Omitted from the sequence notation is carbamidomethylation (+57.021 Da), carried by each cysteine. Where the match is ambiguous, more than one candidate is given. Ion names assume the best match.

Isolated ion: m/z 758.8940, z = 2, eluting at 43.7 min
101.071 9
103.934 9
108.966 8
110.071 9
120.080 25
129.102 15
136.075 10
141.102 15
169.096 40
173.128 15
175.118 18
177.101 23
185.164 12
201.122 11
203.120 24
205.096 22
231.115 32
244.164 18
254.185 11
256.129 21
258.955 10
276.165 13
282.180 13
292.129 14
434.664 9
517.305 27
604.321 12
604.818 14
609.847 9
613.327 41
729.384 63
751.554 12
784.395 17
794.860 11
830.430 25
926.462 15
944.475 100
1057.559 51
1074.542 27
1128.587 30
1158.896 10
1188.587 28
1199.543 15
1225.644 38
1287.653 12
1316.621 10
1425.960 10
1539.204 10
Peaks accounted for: 101.071 -> imm. Q, 120.080 -> imm. F, 141.102 -> internal PA-CO, 169.096 -> internal PA, 175.118 -> y1, 177.101 -> a2, 205.096 -> b2, 256.129 -> internal SPA, 276.165 -> y2, 282.180 -> internal PAI, 292.129 -> b3, 517.305 -> y4, 604.321 -> y11-H2O^2, 604.818 -> y11-NH3^2, 613.327 -> y11^2, 729.384 -> y6, 830.430 -> y7, 926.462 -> y8-H2O, 944.475 -> y8, 1057.559 -> y9, 1128.587 -> y10, 1225.644 -> y11
What it could be: {"GFSPAINTPDQITR": "high"}
PTMs: none; Chemical formula: C66H105N19O22; Precursor error: +3.5 ppm; Matched intensity: 63%; Cleavages seen: 10 of 13; Protein match: Alpha-adducin-like (LOC116291292, A0A6P8HNR1); Location: 29-42; Precursor neutral mass: 1515.773 Da

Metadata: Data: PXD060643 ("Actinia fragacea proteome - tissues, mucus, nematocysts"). The sample was taken from Actinia fragacea. Conditions of this sample: extract: SDT buffer protein extract, trypsin digest. Proteolysis: trypsin. The experiment used Q Exactive HF as its mass spectrometer.